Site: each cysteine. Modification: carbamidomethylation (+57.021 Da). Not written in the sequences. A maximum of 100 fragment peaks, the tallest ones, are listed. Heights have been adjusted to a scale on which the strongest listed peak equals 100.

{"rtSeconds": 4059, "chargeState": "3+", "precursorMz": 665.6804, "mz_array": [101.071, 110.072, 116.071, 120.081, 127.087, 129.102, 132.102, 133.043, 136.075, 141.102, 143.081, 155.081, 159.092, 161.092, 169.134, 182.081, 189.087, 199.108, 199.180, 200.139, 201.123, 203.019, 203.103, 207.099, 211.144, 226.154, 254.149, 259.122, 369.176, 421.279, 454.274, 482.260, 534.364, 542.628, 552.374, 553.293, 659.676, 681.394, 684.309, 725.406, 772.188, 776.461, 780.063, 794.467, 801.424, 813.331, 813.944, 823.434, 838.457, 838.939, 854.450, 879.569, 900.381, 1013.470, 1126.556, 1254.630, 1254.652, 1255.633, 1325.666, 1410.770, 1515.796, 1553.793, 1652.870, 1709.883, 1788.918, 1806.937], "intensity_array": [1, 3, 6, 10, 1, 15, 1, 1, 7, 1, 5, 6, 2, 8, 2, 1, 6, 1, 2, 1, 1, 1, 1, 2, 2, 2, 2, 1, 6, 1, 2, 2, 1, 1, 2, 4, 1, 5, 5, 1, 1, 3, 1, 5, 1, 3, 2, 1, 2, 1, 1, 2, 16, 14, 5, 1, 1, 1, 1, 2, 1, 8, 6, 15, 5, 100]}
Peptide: STPGVDLAKILSEMRSQY [0.99]
Elemental formula: C86H143N23O29S | Theoretical neutral mass: 1994.0143 Da | Precursor error: +2.6 ppm | Share of listed intensity explained: 69% | Organism: Mus musculus | Measured neutral mass: 1994.019 Da
Annotation:
101.071,imm. Q
127.087,internal PG-CO
136.075,imm. Y
155.081,internal PG
161.092,a2
182.081,y1
189.087,b2
199.108,internal TP
200.139,internal AK
201.123,internal LS
254.149,internal PGV
369.176,internal PGVD
482.260,internal PGVDL
553.293,internal PGVDLA
659.676,precursor-H2O+++
684.309,y5
900.381,y7
1013.470,y8
1126.556,y9
1254.652,y10
1553.793,y13
1652.870,y14
1709.883,y15
1788.918,y16-H2O
1806.937,y16

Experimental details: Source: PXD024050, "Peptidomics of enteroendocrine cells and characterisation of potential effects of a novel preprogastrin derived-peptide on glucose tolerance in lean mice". The analysed material came from Mus musculus. Measurement was carried out with no protease digestion. Data were collected on Q Exactive.